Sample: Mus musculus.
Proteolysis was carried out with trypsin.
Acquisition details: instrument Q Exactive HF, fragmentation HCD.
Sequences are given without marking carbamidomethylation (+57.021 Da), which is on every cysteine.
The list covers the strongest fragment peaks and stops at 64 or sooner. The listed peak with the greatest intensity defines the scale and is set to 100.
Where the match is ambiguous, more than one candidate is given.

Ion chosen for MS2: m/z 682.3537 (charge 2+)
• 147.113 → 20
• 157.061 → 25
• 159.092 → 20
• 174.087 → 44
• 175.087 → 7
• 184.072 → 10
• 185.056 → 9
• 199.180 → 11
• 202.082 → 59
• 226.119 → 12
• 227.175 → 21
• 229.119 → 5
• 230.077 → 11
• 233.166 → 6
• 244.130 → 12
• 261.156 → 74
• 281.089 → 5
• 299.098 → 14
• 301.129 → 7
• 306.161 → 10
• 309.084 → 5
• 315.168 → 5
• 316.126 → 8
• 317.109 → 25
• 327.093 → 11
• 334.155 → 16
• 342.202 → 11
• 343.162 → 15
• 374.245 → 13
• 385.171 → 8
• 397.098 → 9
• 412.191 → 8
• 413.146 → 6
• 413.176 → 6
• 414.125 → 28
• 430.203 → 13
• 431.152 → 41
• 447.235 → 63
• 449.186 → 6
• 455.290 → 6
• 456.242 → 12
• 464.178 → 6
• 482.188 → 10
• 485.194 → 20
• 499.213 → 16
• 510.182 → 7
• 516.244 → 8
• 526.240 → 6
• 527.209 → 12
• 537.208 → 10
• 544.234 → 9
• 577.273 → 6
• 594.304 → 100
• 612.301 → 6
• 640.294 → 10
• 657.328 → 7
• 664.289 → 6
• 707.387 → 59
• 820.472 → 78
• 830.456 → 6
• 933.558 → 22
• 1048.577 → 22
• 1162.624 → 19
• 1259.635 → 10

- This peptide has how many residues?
  11 residues.

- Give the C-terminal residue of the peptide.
  K, that is, lysine.

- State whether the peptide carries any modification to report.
  No reportable modification.

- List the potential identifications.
  NSNDILIFWNK [0.99]

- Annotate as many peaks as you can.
  y1	147.113
y2	261.156
y3	447.235
y4	594.304
y5	707.387
y6	820.472
y7	933.558
y8	1048.577
y9	1162.624
b2	202.082
b3	316.126
b4	431.152
b5	544.234
y2-NH3	244.130
y4-NH3	577.273
b2-H2O	184.072
b2-NH3	185.056
b3-NH3	299.098
b4-H2O	413.146
b4-NH3	414.125
b5-NH3	527.209
b6-NH3	640.294
a2	174.087
a5	516.244
internal-IL-CO	199.180
internal-IL	227.175
internal-DI	229.119
internal-ND	230.077
internal-WN	301.129
internal-FW-CO	306.161
internal-SND	317.109
internal-FW	334.155
internal-DIL	342.202
internal-NDI	343.162
internal-LIF	374.245
internal-NDIL	456.242
Imm-W	159.092